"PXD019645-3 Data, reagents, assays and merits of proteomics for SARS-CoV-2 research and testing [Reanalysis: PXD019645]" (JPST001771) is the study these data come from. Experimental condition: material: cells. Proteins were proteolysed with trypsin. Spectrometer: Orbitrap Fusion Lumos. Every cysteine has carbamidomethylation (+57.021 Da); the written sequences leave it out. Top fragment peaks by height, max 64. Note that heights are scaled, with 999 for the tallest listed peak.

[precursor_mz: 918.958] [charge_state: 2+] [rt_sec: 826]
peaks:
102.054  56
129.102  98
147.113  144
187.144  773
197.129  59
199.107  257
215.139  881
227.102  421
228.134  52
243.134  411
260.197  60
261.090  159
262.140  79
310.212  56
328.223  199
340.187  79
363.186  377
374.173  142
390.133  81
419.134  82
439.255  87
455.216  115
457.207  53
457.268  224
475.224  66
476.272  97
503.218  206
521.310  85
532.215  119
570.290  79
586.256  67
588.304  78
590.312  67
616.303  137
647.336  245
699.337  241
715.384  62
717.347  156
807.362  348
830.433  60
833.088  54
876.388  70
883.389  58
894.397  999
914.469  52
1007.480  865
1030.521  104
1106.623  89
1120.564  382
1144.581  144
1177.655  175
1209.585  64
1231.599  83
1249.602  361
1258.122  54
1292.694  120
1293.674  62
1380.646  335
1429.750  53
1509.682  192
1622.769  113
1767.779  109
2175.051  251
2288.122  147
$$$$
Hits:
1. TILEMEIISCGNITDK: very strong
Modifications: only the fixed ones
Molecular formula: C77H133N19O28S2
Monoisotopic mass: 1835.9009 Da
Explained intensity: 76%
Bond coverage: 14 of 15
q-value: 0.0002
Order not fixed by the main ion series: T1-I2
Peak identities:
ion	m/z
y1	147.113
y2	262.140
y3	363.186
y4	476.272
y5	590.312
y6	647.336
y7	807.362
y8	894.397
y9	1007.480
y10	1120.564
y11	1249.602
y12	1380.646
y13	1509.682
y14	1622.769
b2	215.139
b3	328.223
b4	457.268
b5	588.304
b6	717.347
b7	830.433
y1-H2O	129.102
y8-H2O	876.388
y11-H2O	1231.599
y11-H2O^2	616.303
b2-H2O	197.129
b3-H2O	310.212
b4-H2O	439.255
b5-H2O	570.290
b6-H2O	699.337
a2	187.144
internal NI	228.134
internal LE	243.134
internal EM	261.090
internal LEM	374.173
internal EME	390.133
internal SCGN	419.134
internal LEME	503.218
imm. E	102.054